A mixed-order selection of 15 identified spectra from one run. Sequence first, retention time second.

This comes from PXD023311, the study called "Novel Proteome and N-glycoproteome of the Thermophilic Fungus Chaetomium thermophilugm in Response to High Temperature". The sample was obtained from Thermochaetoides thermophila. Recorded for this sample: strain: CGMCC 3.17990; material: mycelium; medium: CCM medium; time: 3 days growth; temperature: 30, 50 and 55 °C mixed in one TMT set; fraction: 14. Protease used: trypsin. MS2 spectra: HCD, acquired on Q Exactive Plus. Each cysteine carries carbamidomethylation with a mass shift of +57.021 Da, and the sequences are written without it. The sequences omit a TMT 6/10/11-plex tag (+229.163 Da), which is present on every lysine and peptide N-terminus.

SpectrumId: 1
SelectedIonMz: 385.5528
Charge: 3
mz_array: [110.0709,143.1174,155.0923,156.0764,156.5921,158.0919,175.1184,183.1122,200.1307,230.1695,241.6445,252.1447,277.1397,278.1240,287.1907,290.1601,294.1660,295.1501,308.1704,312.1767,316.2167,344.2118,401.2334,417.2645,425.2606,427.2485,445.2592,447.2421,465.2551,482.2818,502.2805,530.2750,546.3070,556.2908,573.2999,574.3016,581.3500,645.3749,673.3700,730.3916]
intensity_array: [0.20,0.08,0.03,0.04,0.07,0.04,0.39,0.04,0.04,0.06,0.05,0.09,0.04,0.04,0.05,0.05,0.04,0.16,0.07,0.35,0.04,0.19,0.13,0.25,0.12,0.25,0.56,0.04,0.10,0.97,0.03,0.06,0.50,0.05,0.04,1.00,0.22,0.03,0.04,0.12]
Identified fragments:
110.0709	immonium H
156.5921	y2 2+
158.0919	y1-NH3
175.1184	y1
230.1695	whole tag
241.6445	y4 2+
287.1907	b1
290.1601	y8 3+
294.1660	y2-H2O
295.1501	y2-NH3
308.1704	int. GIH
312.1767	y2
316.2167	a2
344.2118	b2
417.2645	a3
425.2606	y3
427.2485	b3-H2O
445.2592	b3
465.2551	y4-NH3
482.2818	y4
546.3070	a4
556.2908	b4-H2O
574.3016	b4
581.3500	y5
645.3749	a5
673.3700	b5
730.3916	b6
Best match: GGTEVGIHR [99%]
Recorded at 7.9 min

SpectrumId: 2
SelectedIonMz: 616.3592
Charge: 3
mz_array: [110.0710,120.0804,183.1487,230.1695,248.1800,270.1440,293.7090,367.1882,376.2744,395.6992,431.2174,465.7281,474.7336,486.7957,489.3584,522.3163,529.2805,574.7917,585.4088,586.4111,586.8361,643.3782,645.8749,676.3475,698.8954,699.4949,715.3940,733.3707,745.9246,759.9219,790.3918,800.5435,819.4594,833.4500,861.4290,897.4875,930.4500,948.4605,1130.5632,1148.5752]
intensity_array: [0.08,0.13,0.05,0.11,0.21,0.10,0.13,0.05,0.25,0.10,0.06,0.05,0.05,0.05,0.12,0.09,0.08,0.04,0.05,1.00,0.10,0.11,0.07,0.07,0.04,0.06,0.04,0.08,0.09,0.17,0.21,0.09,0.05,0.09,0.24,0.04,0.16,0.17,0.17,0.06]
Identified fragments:
120.0804	immonium F
230.1695	whole tag
293.7090	y3 2+
376.2744	y1
489.3584	y2
529.2805	b3
586.4111	y3
676.3475	b4
699.4949	y4
733.3707	b5
790.3918	b6
800.5435	y5
861.4290	b7
930.4500	b8-H2O
948.4605	b8
1130.5632	b10-H2O
1148.5752	b10
Best match: SPDFGGASVTIPLK [99%]
Recorded at 27.0 min

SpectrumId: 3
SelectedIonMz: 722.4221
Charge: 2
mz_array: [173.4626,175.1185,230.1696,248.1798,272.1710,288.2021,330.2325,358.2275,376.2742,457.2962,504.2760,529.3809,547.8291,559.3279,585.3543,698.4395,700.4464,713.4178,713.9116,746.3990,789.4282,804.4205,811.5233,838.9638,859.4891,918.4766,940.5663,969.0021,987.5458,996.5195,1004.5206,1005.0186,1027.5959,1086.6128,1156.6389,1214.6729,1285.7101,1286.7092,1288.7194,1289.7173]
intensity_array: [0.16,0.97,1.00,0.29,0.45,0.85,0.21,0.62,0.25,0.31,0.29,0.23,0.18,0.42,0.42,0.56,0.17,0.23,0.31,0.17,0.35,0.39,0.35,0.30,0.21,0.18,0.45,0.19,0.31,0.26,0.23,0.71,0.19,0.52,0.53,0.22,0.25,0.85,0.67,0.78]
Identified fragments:
175.1185	y1
230.1696	whole tag
288.2021	y2
330.2325	a1
358.2275	b1
457.2962	b2
504.2760	y4
585.3543	b3
698.4395	b4
713.4178	precursor-H2O 2+
713.9116	precursor-NH3 2+
746.3990	y6
811.5233	b5
859.4891	y7
940.5663	b6
987.5458	y8
1027.5959	b7
1086.6128	y9
1156.6389	b8
Best match: QVQLLESEIR [99%]
Recorded at 23.6 min

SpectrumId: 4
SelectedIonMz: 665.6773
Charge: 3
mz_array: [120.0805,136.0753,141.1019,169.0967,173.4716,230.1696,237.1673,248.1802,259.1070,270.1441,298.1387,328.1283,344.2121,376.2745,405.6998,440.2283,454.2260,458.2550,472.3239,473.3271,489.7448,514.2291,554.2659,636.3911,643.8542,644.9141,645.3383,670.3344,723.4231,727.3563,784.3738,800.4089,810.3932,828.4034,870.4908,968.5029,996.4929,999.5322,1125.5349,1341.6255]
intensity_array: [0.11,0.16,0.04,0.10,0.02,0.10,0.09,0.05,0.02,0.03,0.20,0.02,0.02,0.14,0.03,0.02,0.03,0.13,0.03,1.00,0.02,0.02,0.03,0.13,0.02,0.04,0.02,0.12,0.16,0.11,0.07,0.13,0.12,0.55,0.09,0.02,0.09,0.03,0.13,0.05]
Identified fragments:
120.0805	immonium F
136.0753	immonium Y
141.1019	int. PA-CO
169.0967	int. PA
230.1696	whole tag
237.1673	y2 2+
270.1441	int. TPA
298.1387	int. PAE
344.2121	b1
376.2745	y1
458.2550	b2
473.3271	y2
636.3911	y3
670.3344	b4
723.4231	y4
727.3563	b5
800.4089	a6
810.3932	b6-H2O
828.4034	b6
870.4908	y5
968.5029	a8
996.4929	b8
999.5322	y6
1125.5349	b9
1341.6255	b11-H2O
Best match: NNPDGTPAEFSYPK [99%]
Recorded at 19.8 min

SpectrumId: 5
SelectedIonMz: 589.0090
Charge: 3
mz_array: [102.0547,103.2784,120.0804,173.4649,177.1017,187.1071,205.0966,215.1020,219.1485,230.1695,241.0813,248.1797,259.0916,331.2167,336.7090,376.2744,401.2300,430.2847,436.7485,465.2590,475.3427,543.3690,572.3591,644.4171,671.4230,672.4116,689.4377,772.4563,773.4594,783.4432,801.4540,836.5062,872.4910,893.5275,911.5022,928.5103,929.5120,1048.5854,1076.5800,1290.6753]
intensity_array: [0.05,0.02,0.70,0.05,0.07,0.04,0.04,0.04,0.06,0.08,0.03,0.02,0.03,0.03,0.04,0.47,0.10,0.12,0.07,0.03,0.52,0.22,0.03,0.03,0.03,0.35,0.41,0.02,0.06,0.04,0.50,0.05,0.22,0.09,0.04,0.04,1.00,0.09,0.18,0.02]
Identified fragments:
102.0547	immonium E
120.0804	immonium F
177.1017	int. GF-CO
187.1071	int. VD-CO
205.0966	int. GF
215.1020	int. VD
230.1695	whole tag
241.0813	int. EE-H2O
259.0916	int. EE
331.2167	b1
336.7090	y4-NH3 2+
376.2744	y1
430.2847	b2
475.3427	y2
543.3690	b3
572.3591	y3-H2O
644.4171	a4
671.4230	y4-H2O
672.4116	b4
689.4377	y4
773.4594	a5
783.4432	b5-H2O
801.4540	b5
836.5062	y5
872.4910	b6
893.5275	y6
911.5022	b7-H2O
929.5120	b7
1048.5854	a8
1076.5800	b8
1290.6753	b10
Best match: TVLEEAGFVDVK [99%]
Recorded at 28.2 min

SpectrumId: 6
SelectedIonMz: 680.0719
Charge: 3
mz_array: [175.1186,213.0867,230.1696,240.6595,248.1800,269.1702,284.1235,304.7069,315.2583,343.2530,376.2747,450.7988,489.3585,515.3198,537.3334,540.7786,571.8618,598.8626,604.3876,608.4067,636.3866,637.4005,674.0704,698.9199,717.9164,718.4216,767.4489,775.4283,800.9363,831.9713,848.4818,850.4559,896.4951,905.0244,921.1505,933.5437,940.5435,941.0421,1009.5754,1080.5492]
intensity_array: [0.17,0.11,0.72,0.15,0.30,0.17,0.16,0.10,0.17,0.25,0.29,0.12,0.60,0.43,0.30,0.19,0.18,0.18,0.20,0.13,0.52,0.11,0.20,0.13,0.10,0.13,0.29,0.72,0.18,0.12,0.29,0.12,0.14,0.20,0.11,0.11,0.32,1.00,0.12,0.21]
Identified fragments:
230.1696	whole tag
315.2583	a1
343.2530	b1
376.2747	y1
450.7988	b4 2+
489.3585	y2
515.3198	b5 2+
571.8618	b6 2+
604.3876	y3
636.3866	b7 2+
674.0704	precursor-H2O 3+
717.9164	b8 2+
718.4216	b8 2+ iso1
767.4489	y4
775.4283	b9 2+
831.9713	b10 2+
848.4818	y10 2+
896.4951	y5
1009.5754	y6
Best match: IAKEELEYDLK [99%]
Recorded at 24.0 min

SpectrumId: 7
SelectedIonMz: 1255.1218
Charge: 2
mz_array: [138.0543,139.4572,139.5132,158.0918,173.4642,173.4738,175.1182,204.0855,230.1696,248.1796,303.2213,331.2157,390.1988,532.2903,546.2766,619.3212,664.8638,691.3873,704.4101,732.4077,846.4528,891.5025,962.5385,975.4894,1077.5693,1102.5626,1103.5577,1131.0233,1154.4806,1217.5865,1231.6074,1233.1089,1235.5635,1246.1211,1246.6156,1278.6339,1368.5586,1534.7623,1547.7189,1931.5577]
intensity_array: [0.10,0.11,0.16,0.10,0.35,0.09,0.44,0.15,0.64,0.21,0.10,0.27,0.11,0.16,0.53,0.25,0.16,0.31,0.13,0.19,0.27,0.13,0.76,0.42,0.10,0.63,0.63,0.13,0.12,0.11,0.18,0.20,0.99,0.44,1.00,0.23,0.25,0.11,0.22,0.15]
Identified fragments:
158.0918	y1-NH3
175.1182	y1
230.1696	whole tag
303.2213	a1
331.2157	b1
532.2903	b4
619.3212	b5
691.3873	y5
704.4101	a6
732.4077	b6
846.4528	b7
891.5025	y7
962.5385	y8
975.4894	b8
1077.5693	y9
1103.5577	b9
1231.6074	b10
1246.1211	precursor-H2O 2+
1246.6156	precursor-NH3 2+
1278.6339	y11
1534.7623	y13
1547.7189	b13
Best match: TGGSSLNEQQNSDATVFQQIR [99%]
Recorded at 21.1 min

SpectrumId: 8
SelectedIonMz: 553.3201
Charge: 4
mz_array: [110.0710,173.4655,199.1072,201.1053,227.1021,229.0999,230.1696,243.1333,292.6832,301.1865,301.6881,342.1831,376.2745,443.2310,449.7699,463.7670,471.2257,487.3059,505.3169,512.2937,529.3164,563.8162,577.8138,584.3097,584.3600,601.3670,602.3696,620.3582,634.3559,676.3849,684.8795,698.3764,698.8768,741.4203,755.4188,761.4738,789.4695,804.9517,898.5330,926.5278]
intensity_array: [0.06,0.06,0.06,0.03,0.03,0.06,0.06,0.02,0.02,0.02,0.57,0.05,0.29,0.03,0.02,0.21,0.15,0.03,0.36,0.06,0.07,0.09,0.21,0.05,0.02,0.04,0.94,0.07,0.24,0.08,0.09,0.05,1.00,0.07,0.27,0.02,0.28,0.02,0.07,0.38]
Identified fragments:
110.0710	immonium H
199.1072	int. PE-CO
201.1053	int. PM-CO
227.1021	int. PE
229.0999	int. PM
230.1696	whole tag
243.1333	int. LE
292.6832	y3-H2O 2+
301.6881	y3 2+
342.1831	int. PML
376.2745	y1
463.7670	b6 2+
471.2257	int. PMLE
487.3059	y2-H2O
505.3169	y2
512.2937	b7 2+
529.3164	b3
577.8138	b8 2+
584.3097	int. PMLEL
584.3600	y3-H2O
602.3696	y3
634.3559	b9 2+
676.3849	b4
698.8768	b10 2+
755.4188	b11 2+
761.4738	a5
789.4695	b5
804.9517	b12 2+
898.5330	a6
926.5278	b6
Best match: IADFLHPMLELVPEK [99%]
Recorded at 34.5 min

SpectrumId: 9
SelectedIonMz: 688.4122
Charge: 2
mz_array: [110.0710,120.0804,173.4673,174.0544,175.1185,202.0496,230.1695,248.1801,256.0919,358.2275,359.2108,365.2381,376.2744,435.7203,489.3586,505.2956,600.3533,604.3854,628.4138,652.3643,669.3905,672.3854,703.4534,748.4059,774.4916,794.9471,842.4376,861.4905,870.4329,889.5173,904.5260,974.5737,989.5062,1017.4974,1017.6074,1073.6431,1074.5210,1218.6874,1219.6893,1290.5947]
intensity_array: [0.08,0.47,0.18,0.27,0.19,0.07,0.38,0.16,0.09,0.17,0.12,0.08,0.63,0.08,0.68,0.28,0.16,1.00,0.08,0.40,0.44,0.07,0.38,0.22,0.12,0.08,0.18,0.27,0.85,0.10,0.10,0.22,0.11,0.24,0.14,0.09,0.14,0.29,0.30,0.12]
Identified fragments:
120.0804	immonium F
175.1185	y1
230.1695	whole tag
359.2108	b1
628.4138	y5
748.4059	b4
861.4905	b5
904.5260	y7
974.5737	b6
1017.6074	y8
1073.6431	b7
Best match: ELFELLVQR [99%]
Recorded at 34.0 min

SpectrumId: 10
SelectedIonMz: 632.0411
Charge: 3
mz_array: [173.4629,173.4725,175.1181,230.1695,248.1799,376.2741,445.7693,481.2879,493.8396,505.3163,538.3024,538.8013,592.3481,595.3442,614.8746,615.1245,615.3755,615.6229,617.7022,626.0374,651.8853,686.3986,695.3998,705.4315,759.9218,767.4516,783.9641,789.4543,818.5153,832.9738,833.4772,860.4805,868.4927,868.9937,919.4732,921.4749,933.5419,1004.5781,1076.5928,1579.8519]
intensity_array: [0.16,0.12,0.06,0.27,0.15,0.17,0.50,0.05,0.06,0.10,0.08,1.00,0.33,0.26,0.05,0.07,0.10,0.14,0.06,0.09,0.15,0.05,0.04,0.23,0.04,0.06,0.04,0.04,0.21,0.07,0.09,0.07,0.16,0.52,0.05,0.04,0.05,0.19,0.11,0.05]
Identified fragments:
230.1695	whole tag
376.2741	y1
445.7693	b4 2+
481.2879	b5 2+
505.3163	y2
538.8013	b6 2+
592.3481	y3
595.3442	b7 2+
626.0374	precursor-H2O 3+
651.8853	b8 2+
686.3986	b9-H2O 2+
695.3998	b9 2+
705.4315	y4
759.9218	b10 2+
789.4543	y10 2+
818.5153	y5
933.5419	y6
1004.5781	y7
1076.5928	b6
Best match: SKTDADILSEK [99%]
Recorded at 17.5 min

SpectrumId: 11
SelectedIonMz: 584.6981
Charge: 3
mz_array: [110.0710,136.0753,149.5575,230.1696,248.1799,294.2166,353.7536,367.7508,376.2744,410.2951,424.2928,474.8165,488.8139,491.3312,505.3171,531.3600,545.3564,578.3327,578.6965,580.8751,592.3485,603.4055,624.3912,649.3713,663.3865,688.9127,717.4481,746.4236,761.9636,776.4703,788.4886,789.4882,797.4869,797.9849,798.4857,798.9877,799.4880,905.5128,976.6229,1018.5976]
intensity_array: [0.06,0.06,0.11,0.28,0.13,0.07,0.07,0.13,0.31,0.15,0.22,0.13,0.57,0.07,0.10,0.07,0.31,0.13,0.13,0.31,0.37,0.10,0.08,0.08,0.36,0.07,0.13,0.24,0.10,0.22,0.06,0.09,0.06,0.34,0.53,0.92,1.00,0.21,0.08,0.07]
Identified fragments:
230.1696	whole tag
294.2166	b1 2+
367.7508	b2 2+
376.2744	y1
424.2928	b3 2+
488.8139	b4 2+
505.3171	y2
545.3564	b5 2+
578.6965	precursor-H2O 3+
580.8751	b6 2+
592.3485	y3
624.3912	b7 2+
663.3865	y4
688.9127	b8 2+
776.4703	y5
905.5128	y6
976.6229	b4
1018.5976	y7
Best match: KFIELASEK [99%]
Probable second peptide in the scan: FIINASQPASDK, charge 3, m/z 583.67; its peaks: y3 578.3327, b3 603.4055, y4 649.3713, b4 717.4481, y5 746.4236, b5 788.4886
Recorded at 22.9 min

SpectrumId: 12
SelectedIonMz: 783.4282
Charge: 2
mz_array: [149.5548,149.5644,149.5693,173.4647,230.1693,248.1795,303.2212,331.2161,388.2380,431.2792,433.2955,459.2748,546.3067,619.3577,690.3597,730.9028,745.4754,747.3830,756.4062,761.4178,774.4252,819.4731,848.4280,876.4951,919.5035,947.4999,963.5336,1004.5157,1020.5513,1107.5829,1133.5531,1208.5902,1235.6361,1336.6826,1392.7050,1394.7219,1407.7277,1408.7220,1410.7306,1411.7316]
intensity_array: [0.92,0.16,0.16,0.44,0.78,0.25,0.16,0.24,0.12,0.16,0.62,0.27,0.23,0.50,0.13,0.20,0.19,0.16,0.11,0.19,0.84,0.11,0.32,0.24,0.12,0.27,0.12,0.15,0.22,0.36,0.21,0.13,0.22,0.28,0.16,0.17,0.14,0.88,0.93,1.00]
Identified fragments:
230.1693	whole tag
303.2212	a1
331.2161	b1
388.2380	b2
431.2792	a3
433.2955	y2
459.2748	b3
546.3067	b4
619.3577	y4
690.3597	b6
747.3830	b7
774.4252	precursor-H2O 2+
819.4731	y6
848.4280	b8
876.4951	y7
919.5035	a9
947.4999	b9
963.5336	y8
1004.5157	b10
1020.5513	y9
1107.5829	y10
1133.5531	b11
1235.6361	y12
Best match: TGASGSGTVGEGK [99%]
Recorded at 9.5 min

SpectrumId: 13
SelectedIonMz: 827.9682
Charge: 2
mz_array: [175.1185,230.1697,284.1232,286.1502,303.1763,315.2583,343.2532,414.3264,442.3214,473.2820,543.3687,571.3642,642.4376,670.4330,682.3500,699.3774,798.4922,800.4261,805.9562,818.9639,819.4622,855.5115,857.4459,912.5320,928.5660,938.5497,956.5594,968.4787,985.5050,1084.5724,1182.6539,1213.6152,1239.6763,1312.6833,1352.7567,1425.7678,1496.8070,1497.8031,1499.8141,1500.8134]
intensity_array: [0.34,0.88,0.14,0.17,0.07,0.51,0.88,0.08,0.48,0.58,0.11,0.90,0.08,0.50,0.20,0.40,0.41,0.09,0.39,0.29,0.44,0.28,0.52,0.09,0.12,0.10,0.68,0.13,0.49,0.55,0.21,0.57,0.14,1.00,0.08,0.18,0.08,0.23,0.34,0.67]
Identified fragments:
175.1185	y1
230.1697	whole tag
284.1232	int. PEG
286.1502	y2-NH3
303.1763	y2
315.2583	a1
343.2532	b1
414.3264	a2
442.3214	b2
473.2820	y4
543.3687	a3
571.3642	b3
642.4376	a4
670.4330	b4
682.3500	y6-NH3
699.3774	y6
798.4922	b5
800.4261	y7
818.9639	precursor-H2O 2+
819.4622	precursor-NH3 2+
855.5115	b6
857.4459	y8
928.5660	a7
938.5497	b7-H2O
956.5594	b7
968.4787	y9-NH3
985.5050	y9
1084.5724	y10
1182.6539	b9
1213.6152	y11
1239.6763	b10
1312.6833	y12
1352.7567	b11
Best match: IVEVQGTPEGIQR [99%]
Recorded at 18.5 min

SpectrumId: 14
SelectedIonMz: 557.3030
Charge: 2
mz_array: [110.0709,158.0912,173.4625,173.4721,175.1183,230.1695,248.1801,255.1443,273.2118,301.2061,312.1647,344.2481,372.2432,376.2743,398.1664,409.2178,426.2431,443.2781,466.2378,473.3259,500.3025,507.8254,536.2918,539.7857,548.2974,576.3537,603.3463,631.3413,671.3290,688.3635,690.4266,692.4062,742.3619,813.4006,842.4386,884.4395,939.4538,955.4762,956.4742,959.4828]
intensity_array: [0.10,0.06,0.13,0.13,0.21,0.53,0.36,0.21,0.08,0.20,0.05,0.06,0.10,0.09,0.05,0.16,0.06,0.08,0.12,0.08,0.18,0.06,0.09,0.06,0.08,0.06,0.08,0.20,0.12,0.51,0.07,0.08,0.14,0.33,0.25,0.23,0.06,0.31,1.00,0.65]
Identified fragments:
158.0912	y1-NH3
175.1183	y1
230.1695	whole tag
255.1443	y2-NH3
273.2118	a1
301.2061	b1
312.1647	y3-NH3
344.2481	a2
372.2432	b2
409.2178	y4-NH3
426.2431	y4
443.2781	b3
466.2378	y5-NH3
500.3025	b4
548.2974	precursor-H2O 2+
603.3463	a5
631.3413	b5
671.3290	y7
688.3635	b6
742.3619	y8
813.4006	y9
842.4386	b8
Best match: AAAGMGPGPR [99%]
Recorded at 9.7 min

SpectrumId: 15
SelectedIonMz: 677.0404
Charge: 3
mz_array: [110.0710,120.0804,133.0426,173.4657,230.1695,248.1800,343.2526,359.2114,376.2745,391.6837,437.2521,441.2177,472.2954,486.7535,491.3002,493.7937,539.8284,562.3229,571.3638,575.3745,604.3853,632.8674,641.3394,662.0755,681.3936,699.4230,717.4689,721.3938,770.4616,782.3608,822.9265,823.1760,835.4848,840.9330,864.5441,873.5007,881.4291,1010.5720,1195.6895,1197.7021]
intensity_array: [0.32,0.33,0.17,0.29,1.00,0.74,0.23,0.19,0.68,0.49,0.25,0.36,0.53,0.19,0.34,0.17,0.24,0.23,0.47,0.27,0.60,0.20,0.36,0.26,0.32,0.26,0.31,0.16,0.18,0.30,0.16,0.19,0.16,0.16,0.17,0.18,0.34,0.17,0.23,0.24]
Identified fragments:
110.0710	immonium H
120.0804	immonium F
230.1695	whole tag
376.2745	y1
391.6837	b5 2+
441.2177	b6 2+
491.3002	y2
604.3853	y3
717.4689	y4
782.3608	b5
864.5441	y5
881.4291	b6
Best match: HGEDNVVGQFIIDK [99%]
Recorded at 25.0 min